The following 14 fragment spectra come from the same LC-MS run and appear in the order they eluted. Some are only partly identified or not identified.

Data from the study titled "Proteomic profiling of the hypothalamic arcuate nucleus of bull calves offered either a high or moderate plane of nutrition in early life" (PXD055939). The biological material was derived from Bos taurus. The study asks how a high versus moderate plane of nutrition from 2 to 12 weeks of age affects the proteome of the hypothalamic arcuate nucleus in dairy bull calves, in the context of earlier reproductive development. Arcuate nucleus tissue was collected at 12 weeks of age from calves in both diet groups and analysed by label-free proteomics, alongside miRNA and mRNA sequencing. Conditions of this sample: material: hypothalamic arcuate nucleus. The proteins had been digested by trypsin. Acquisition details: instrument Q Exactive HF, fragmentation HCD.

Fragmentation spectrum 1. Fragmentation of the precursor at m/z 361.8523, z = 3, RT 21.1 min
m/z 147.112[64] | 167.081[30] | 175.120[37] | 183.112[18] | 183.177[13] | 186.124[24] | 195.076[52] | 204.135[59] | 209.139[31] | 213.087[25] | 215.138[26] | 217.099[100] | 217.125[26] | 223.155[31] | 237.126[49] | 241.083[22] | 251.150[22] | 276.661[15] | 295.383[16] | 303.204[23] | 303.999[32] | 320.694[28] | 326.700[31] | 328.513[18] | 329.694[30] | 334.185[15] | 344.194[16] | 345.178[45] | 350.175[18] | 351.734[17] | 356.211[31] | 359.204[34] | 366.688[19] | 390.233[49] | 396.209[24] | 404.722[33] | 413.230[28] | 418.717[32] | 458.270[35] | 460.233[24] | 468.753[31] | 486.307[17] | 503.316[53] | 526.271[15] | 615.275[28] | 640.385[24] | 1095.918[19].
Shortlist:
1) EENAHLSVGK [99%]
Explained intensity: 33%
Peak assignments: y1 (147.112) | y2-H2O (186.124) | y2 (204.135) | b2-H2O (241.083) | y3 (303.204) | y6++ (320.694) | y7++ (356.211) | y4 (390.233) | y8-NH3++ (404.722) | y8++ (413.230) | y9-H2O++ (468.753) | y5 (503.316) | y6 (640.385)

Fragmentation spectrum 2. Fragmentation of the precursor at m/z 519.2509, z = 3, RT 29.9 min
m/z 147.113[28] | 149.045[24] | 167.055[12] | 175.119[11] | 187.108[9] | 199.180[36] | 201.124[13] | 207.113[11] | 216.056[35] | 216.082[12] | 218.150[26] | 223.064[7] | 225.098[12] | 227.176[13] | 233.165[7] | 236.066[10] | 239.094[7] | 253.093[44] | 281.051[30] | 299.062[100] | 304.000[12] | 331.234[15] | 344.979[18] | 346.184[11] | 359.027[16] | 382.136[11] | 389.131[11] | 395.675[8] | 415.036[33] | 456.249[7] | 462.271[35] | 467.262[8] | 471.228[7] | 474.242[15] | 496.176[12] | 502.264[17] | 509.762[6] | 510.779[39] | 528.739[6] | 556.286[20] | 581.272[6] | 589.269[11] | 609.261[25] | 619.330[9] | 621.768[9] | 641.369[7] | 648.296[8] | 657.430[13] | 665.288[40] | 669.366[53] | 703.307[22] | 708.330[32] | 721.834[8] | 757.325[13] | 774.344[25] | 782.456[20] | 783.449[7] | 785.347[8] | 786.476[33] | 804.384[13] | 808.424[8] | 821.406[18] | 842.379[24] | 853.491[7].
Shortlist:
1) LLSGEDVGHDEGATR [90%]
Explained intensity: 14%
Peak assignments: y1 (175.119) | a2 (199.180) | b2 (227.176) | y9++ (471.228) | y10++ (528.739) | y12++ (621.768) | y6 (648.296) | y13++ (665.288) | y14++ (721.834) | y7 (785.347) | y8 (842.379)
Probable co-eluting peptide: DHENIVIAK/2 at m/z 519.78, with y1 (147.113) | y2 (218.150) | b2 (253.093) | y3 (331.234) | b3 (382.136) | b4 (496.176) | b5 (609.261) | y6 (657.430) | b6 (708.330) | y7 (786.476)

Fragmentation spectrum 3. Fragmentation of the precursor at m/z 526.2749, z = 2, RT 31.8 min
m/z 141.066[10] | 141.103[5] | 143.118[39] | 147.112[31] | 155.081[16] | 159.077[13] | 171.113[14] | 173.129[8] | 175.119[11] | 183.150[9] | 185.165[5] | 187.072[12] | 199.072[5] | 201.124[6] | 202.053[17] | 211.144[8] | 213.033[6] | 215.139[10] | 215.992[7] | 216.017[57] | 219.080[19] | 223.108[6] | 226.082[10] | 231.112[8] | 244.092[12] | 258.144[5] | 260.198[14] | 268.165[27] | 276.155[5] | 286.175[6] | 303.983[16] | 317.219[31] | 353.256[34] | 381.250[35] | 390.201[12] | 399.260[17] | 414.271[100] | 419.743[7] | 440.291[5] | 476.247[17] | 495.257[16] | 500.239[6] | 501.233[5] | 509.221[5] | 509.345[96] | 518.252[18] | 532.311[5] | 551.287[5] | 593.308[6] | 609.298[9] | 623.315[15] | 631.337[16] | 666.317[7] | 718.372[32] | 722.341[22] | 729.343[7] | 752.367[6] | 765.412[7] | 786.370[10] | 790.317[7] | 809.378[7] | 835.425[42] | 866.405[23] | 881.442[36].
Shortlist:
1) AVYSLQNEK [99%]
Explained intensity: 20%
Peak assignments: a2 (143.118) | y1 (147.112) | b2 (171.113) | y2-H2O (258.144) | y2 (276.155) | y3 (390.201) | y4-H2O (500.239) | y4-NH3 (501.233) | y4 (518.252) | y5 (631.337) | y6 (718.372) | y7 (881.442)

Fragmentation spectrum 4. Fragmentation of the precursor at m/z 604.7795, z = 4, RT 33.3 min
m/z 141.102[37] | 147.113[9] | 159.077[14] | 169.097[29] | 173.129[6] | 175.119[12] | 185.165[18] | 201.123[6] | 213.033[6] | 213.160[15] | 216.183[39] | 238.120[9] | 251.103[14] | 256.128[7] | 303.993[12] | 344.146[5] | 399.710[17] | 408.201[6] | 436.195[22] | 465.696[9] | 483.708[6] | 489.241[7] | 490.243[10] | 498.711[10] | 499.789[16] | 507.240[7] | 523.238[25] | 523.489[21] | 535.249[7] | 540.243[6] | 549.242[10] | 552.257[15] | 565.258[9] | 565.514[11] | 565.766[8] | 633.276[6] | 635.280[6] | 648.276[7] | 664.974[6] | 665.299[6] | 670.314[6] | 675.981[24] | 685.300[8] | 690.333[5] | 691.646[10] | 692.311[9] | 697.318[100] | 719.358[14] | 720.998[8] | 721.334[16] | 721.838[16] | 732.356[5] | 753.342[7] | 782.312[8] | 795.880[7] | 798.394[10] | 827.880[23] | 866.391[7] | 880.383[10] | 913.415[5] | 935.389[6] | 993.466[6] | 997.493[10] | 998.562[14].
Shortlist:
1) ASPAPGSGHPDGPGTHLEM(+15.99)NSLDR [90%]
Explained intensity: 35%
Peak assignments: b2 (159.077) | y1 (175.119) | b3-H2O (238.120) | b3 (256.128) | int PGSGH (436.195) | y15+++ (552.257) | y9++ (565.766) | y19+++ (664.974) | y20+++ (697.318) | y21+++ (720.998) | y21+++ isotope (721.334) | y13++ (721.838) | y22+++ (753.342) | y15-CH4SO++ (795.880) | y15++ (827.880) | y7 (880.383) | y8 (993.466)

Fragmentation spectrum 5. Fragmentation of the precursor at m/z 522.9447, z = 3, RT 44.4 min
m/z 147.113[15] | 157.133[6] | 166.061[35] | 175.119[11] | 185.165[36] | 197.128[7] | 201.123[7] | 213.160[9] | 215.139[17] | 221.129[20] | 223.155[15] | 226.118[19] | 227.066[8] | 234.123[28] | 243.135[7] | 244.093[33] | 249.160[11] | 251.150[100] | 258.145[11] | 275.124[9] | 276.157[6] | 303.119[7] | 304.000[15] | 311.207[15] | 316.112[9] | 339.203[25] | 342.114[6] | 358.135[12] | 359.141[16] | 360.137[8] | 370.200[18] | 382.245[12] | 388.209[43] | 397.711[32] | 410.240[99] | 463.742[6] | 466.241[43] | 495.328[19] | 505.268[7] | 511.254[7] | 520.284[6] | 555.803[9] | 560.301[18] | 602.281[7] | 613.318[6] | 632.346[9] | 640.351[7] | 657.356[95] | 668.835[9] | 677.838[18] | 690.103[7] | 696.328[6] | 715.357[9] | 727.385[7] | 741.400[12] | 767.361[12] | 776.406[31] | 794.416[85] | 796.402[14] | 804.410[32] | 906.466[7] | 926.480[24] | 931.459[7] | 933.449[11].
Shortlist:
1) LVEDALGQTSHQLR [90%]
Explained intensity: 12%
Peak assignments: y1 (175.119) | a2 (185.165) | b2 (213.160) | y8++ (463.742) | y9++ (520.284) | y10++ (555.803) | y11++ (613.318) | y5 (640.351) | y12-H2O++ (668.835) | y12++ (677.838) | y6 (741.400) | y8 (926.480)

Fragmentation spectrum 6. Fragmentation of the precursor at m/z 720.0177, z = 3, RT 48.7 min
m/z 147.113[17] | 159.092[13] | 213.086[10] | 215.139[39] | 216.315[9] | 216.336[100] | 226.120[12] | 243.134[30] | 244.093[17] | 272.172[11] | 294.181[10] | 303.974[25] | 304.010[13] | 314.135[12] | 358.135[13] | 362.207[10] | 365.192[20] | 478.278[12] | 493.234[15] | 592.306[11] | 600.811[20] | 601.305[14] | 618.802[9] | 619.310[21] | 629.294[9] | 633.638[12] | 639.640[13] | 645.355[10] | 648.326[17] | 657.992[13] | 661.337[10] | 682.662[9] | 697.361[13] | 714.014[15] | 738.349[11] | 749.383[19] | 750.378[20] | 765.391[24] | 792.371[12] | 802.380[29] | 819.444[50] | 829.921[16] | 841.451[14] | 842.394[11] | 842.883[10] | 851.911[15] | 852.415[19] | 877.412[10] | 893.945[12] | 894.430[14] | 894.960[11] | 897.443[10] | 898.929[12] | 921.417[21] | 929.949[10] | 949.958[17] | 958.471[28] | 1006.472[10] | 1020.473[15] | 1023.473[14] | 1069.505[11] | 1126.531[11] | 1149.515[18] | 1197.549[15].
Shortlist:
1) LEEEQHALFARDEDLTNK [90%]
Explained intensity: 22%
Peak assignments: y1 (147.113) | a2 (215.139) | b2 (243.134) | y3 (362.207) | y11++ (661.337) | precursor-H2O+++ (714.014) | y13++ (765.391) | b14++ (842.394) | y15++ (893.945) | b15++ (898.929) | y16-NH3++ (949.958) | y16++ (958.471) | b17++ (1006.472)

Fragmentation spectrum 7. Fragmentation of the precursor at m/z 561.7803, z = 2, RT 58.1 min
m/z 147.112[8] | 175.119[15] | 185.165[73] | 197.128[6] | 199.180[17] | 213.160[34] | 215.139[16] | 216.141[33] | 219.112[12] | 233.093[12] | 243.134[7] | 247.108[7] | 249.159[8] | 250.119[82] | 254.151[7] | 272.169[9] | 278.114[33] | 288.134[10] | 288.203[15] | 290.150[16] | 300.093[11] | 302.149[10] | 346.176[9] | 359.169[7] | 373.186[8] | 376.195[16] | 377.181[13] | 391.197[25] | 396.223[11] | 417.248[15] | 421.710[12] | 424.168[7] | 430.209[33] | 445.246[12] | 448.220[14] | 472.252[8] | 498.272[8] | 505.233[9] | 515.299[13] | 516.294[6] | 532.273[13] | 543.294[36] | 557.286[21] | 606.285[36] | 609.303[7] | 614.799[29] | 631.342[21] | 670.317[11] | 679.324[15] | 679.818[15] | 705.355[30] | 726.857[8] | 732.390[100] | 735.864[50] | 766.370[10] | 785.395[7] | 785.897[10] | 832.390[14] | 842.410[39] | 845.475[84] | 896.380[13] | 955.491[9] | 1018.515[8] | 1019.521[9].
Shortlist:
1) LNYNQLSDR [90%]
Explained intensity: 9%
Peak assignments: y1 (175.119) | y2 (290.150) | y3-H2O (359.169) | b3-H2O (373.186) | y3 (377.181) | b3 (391.197) | y7++ (448.220) | y4-H2O (472.252) | b4 (505.233)

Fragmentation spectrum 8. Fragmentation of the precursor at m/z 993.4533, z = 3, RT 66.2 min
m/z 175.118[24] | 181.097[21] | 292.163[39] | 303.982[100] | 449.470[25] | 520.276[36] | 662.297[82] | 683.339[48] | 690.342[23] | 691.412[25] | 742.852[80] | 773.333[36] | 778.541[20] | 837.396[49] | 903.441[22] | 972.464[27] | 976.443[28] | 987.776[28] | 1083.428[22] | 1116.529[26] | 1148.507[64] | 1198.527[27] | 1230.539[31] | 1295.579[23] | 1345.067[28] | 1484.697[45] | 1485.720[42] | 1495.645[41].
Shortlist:
1) YKVEYPTM(+15.99)YSTDPENGHIFNC(+57.02)IQR [90%]
Explained intensity: 41%
Peak assignments: y1 (175.118) | b2 (292.163) | b4 (520.276) | b5 (683.339) | y5 (690.342) | y12++ (742.852) | y6 (837.396) | precursor-NH3+++ (987.776) | y19++ (1148.507) | y12 (1484.697)

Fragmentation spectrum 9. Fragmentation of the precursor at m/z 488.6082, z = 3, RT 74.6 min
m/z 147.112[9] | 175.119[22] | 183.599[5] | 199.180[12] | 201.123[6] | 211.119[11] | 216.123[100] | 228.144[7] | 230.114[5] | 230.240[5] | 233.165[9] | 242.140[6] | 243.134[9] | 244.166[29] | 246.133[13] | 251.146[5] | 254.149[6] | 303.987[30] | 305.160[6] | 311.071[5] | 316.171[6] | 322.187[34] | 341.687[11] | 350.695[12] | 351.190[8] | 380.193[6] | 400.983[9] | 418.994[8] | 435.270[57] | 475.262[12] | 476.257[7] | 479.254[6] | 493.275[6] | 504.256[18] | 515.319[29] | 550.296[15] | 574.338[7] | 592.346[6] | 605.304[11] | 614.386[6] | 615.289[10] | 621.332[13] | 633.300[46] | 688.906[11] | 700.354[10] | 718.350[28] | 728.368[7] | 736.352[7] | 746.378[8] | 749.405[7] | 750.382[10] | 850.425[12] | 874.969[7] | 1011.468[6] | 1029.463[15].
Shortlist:
1) ELHLVEEVSALPK [99%]
Explained intensity: 17%
Peak assignments: y1 (147.112) | b2 (243.134) | y2 (244.166) | b3 (380.193) | b8++ (475.262) | b4 (493.275) | y5 (515.319) | b5-H2O (574.338) | b5 (592.346) | y6 (614.386) | b7 (850.425)

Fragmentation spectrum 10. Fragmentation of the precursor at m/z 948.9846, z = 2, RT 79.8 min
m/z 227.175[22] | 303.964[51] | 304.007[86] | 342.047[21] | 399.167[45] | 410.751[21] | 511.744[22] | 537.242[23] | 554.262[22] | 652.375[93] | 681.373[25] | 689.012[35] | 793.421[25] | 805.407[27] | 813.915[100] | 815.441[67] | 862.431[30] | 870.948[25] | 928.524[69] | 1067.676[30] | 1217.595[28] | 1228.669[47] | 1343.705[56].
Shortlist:
1) VGNPWDSNVLYGPLHTK [90%]
Explained intensity: 62%
Peak assignments: int PWD (399.167) | b5-NH3 (537.242) | b5 (554.262) | y6 (652.375) | y14-NH3++ (805.407) | y14++ (813.915) | y7 (815.441) | y15-NH3++ (862.431) | y15++ (870.948) | y8 (928.524) | y11 (1228.669) | y12 (1343.705)

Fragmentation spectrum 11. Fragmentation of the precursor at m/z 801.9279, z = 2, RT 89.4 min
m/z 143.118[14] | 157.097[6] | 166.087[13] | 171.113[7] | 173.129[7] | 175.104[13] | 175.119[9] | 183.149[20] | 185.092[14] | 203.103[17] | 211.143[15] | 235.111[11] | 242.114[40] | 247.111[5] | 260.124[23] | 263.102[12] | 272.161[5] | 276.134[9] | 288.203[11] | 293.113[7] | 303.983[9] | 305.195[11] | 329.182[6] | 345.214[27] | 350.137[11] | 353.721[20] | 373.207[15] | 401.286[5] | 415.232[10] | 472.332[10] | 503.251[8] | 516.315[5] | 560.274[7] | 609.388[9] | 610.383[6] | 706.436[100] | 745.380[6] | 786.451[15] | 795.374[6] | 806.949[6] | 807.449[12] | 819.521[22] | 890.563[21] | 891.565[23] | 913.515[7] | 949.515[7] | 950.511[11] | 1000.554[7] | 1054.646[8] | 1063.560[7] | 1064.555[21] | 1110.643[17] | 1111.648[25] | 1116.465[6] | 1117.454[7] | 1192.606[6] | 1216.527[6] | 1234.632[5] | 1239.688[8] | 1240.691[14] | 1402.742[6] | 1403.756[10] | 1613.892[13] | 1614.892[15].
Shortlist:
1) LPASSFSPTALLGEGR [90%]
Explained intensity: 8%
Peak assignments: y1 (175.119) | a2 (183.149) | b2 (211.143) | y15++ (745.380) | y9 (913.515) | y10 (1000.554) | y12 (1234.632)
Probable co-eluting peptide: TTGIVM(+15.99)DSGDGVTHTVPIYEGYALPHAILR/4 at m/z 800.66, with b2 (203.103) | b3 (260.124) | y2 (288.203) | b4 (373.207) | y3 (401.286) | y6 (706.436) | y7 (819.521) | y10 (1110.643) | y11 (1239.688) | y12 (1402.742)

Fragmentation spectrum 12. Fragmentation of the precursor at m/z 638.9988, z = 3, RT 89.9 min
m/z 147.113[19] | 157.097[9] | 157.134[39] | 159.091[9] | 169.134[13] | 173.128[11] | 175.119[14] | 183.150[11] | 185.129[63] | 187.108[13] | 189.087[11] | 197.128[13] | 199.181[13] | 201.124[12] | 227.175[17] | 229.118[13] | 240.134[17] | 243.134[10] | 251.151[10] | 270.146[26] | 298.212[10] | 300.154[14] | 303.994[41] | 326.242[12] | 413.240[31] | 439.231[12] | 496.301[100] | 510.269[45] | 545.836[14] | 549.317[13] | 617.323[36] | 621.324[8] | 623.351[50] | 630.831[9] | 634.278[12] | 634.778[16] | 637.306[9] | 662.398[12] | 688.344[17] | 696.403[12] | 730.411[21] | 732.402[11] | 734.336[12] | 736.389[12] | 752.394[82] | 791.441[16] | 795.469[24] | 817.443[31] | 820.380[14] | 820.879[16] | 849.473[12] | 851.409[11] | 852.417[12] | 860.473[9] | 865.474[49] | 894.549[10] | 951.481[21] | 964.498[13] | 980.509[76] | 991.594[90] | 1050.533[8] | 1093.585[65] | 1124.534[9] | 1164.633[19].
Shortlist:
1) IHLGQLEC(+57.02)FSLGNLDAK [90%]
Explained intensity: 14%
Peak assignments: y1 (147.113) | y2-NH3 (201.124) | b2 (251.151) | b5 (549.317) | y6 (617.323) | b6 (662.398) | y7 (730.411) | b7 (791.441) | y8 (817.443) | b8 (951.481) | y10 (1124.534)
Probable co-eluting peptide: LALDIEIATYR/2 at m/z 639.36, with y1 (175.119) | b2 (185.129) | b3 (298.212) | b4 (413.240) | y3 (439.231) | y4 (510.269) | y5 (623.351) | y6 (752.394) | y7 (865.474) | y8 (980.509) | y9 (1093.585) | y10 (1164.633)

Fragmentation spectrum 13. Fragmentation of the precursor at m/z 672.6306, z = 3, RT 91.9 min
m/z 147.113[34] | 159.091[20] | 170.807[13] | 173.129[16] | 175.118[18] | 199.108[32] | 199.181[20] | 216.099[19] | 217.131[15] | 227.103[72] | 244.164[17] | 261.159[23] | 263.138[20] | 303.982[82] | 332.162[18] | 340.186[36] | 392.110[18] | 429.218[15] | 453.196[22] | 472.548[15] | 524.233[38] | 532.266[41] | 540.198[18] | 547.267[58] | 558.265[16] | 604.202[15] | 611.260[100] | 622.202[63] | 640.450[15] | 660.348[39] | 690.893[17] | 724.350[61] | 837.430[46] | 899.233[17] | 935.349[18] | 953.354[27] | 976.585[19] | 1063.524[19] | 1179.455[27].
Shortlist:
1) M(+15.99)EDTEPFSPELLSAMM(+15.99)R [60%]
2) M(+15.99)EDTEPFSPELLSAM(+15.99)MR [35%]
Peak assignments, taking the likeliest candidate: y1 (175.118) | y3++ (227.103) | int PFS (332.162) | int PEL (340.186) | b3 (392.110) | y3 (453.196) | y4 (524.233) | y9++ (532.266) | y5-CH4SO (547.267) | b5-H2O (604.202) | y5 (611.260) | b5 (622.202) | y6-CH4SO (660.348) | y6 (724.350) | y7 (837.430) | b8-H2O (935.349) | b8 (953.354) | y9 (1063.524) | b10 (1179.455)

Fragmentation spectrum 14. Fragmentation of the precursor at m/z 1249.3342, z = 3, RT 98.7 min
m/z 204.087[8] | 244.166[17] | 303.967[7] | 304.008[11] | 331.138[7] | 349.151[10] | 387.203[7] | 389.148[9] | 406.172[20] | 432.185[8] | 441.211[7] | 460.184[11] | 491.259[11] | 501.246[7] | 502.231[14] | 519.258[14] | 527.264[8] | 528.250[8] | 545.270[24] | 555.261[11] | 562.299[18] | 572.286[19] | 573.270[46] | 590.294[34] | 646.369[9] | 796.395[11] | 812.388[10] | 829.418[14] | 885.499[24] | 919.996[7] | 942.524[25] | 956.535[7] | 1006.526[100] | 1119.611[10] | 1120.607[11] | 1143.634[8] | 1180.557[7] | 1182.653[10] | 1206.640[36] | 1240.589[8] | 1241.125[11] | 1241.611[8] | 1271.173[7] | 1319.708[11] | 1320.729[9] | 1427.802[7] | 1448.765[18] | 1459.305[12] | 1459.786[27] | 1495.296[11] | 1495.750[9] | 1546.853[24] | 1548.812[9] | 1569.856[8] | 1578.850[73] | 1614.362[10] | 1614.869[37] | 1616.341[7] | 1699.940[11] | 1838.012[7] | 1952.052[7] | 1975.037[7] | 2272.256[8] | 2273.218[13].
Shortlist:
1) NSFGLAPAAPLQVHAPLSPTQTVEISLPLSTAGSVM(+15.99)K [90%]
Explained intensity: 65%
Peak assignments: b3-H2O (331.138) | b3 (349.151) | b4-NH3 (389.148) | b4 (406.172) | a5 (491.259) | b5-H2O (501.246) | b5-NH3 (502.231) | b5 (519.258) | a6 (562.299) | b6-H2O (572.286) | b6-NH3 (573.270) | b6 (590.294) | int PLQVHA (646.369) | y8 (796.395) | b9-NH3 (812.388) | b9 (829.418) | y10-CH4SO (942.524) | y10 (1006.526) | y11 (1119.611) | y11 isotope (1120.607) | y12 (1206.640) | y13 (1319.708) | y14 (1448.765) | y28++ (1459.305) | y31-CH4SO++ (1546.853) | b31++ (1569.856) | y31++ (1578.850) | y32++ (1614.362) | y32++ isotope (1614.869) | b20-H2O (1952.052) | y19 (1975.037)